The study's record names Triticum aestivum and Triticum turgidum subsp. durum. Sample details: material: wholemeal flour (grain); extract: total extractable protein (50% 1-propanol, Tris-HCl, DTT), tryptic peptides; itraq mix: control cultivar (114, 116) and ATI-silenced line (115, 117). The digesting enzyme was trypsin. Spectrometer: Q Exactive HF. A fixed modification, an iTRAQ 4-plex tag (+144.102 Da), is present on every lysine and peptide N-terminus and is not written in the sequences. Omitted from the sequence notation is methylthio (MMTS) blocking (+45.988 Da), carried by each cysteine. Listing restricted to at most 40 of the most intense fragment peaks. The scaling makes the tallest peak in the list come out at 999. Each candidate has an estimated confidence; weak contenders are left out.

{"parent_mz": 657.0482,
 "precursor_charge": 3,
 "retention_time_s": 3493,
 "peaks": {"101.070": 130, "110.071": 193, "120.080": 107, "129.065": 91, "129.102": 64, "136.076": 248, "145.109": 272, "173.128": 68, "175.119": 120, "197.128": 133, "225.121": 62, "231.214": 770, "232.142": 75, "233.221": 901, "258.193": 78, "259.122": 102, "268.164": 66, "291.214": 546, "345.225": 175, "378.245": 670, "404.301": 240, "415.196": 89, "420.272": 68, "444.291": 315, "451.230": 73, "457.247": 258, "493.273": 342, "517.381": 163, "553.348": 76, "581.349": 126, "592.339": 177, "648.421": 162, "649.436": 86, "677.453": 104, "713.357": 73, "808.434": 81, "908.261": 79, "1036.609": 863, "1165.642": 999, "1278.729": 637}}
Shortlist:
1) LFKPFDELVVDSK (confidence 99%)
Precursor error: -3.5 ppm; Share of listed intensity explained: 49%; Backbone bonds with an ion: 9 of 12; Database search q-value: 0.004; Stretches of unproven order: F2-K3, P4-D6
Fragment annotation: 120.080: imm. F; 145.109: whole tag; 258.193: b1; 291.214: y1; 378.245: y2; 420.272: internal FK; 493.273: y3; 592.339: y4; 677.453: b3; 1036.609: b6; 1165.642: b7; 1278.729: b8